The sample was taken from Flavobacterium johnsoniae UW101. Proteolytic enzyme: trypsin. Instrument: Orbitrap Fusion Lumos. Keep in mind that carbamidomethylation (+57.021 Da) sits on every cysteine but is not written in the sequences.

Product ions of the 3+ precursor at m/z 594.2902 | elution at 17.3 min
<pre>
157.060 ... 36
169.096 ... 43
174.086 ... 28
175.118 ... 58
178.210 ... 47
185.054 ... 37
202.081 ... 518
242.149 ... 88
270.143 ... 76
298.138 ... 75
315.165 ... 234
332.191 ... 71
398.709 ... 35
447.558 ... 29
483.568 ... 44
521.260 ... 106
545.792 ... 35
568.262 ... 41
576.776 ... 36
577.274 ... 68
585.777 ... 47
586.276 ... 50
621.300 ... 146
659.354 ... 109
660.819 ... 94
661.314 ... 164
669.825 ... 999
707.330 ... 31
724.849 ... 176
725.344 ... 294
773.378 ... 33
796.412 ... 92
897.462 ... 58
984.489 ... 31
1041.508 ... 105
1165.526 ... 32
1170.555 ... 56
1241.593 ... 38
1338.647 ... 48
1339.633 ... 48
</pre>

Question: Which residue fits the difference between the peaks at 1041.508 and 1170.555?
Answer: Measured gap 129.047 versus residue mass 129.043: a match to glutamate (E).

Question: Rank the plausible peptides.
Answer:
* SNLQPAEGSTHNQNKR, almost certain

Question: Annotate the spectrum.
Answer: y12++ (669.825), b2 (202.081), y13-NH3++ (725.344), b3 (315.165), y13-H2O++ (724.849), y12-NH3++ (661.314), y11++ (621.300), y5 (659.354), y9++ (521.260), y9 (1041.508), y12-H2O++ (660.819), y6 (796.412), internal LQ (242.149), b3-NH3 (298.138), y7 (897.462), y1 (175.118), y10 (1170.555), y10++ 13C (586.276), y12 (1338.647), y10++ (585.777), internal PA (169.096), y11 (1241.593), b2-NH3 (185.054), y10-H2O++ (576.776), y6++ (398.709), y8 (984.489), a2 (174.086)

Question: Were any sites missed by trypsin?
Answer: 1 left uncut: after K15.